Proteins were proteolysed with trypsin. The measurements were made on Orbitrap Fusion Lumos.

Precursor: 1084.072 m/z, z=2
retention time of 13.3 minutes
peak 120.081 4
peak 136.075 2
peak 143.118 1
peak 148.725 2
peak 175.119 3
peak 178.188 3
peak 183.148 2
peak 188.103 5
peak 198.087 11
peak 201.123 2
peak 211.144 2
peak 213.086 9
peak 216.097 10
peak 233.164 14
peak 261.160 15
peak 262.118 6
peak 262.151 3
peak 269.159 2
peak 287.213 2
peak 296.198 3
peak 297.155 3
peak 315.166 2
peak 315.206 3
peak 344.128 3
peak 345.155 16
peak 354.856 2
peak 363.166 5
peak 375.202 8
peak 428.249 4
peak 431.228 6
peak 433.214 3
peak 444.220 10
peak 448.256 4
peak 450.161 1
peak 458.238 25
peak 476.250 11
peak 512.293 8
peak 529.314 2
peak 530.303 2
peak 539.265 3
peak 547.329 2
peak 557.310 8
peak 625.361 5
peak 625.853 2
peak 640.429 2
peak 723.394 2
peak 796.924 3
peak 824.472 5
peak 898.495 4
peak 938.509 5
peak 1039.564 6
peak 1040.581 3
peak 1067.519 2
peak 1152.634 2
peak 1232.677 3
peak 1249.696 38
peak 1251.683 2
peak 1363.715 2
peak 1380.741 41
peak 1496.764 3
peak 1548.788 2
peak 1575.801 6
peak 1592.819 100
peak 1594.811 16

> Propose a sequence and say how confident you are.
IFNTVPDMPLTNAQLHLSR, probability 99%

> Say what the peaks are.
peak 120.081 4 immonium F
peak 136.075 2 ?
peak 143.118 1 ?
peak 148.725 2 ?
peak 175.119 3 y1
peak 178.188 3 ?
peak 183.148 2 internal PL-28
peak 188.103 5 internal NT-28
peak 198.087 11 internal NT-18
peak 201.123 2 internal TV
peak 211.144 2 internal PL
peak 213.086 9 internal PD
peak 216.097 10 internal NT
peak 233.164 14 a2
peak 261.160 15 b2
peak 262.118 6 internal FN
peak 262.151 3 y2
peak 269.159 2 ?
peak 287.213 2 ?
peak 296.198 3 ?
peak 297.155 3 internal NTV-18
peak 315.166 2 internal NTV
peak 315.206 3 ?
peak 344.128 3 internal PDM
peak 345.155 16 internal FNT-18
peak 354.856 2 ?
peak 363.166 5 internal FNT
peak 375.202 8 b3
peak 428.249 4 ?
peak 431.228 6 ?
peak 433.214 3 ?
peak 444.220 10 ?
peak 448.256 4 a4
peak 450.161 1 ?
peak 458.238 25 b4-18
peak 476.250 11 b4
peak 512.293 8 y4
peak 529.314 2 ?
peak 530.303 2 ?
peak 539.265 3 ?
peak 547.329 2 ?
peak 557.310 8 b5-18
peak 625.361 5 ?
peak 625.853 2 ?
peak 640.429 2 ?
peak 723.394 2 ?
peak 796.924 3 ?
peak 824.472 5 y7
peak 898.495 4 ?
peak 938.509 5 y8
peak 1039.564 6 y9
peak 1040.581 3 ?
peak 1067.519 2 ?
peak 1152.634 2 ?
peak 1232.677 3 y11-17
peak 1249.696 38 y11
peak 1251.683 2 ?
peak 1363.715 2 y12-17
peak 1380.741 41 y12
peak 1496.764 3 ?
peak 1548.788 2 ?
peak 1575.801 6 y14-17
peak 1592.819 100 y14
peak 1594.811 16 ?

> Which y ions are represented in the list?
y1, y2, y4, y7, y8, y9, y11, y12 and y14.

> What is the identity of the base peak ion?
m/z 1592.819 = y14; the last 14 residues (PDMPLTNAQLHLSR), charge 1+.

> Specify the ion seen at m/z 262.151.
The peak at m/z 262.151 comes from y2, that is, the last 2 residues (SR), charge 1+.

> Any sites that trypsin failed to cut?
None present.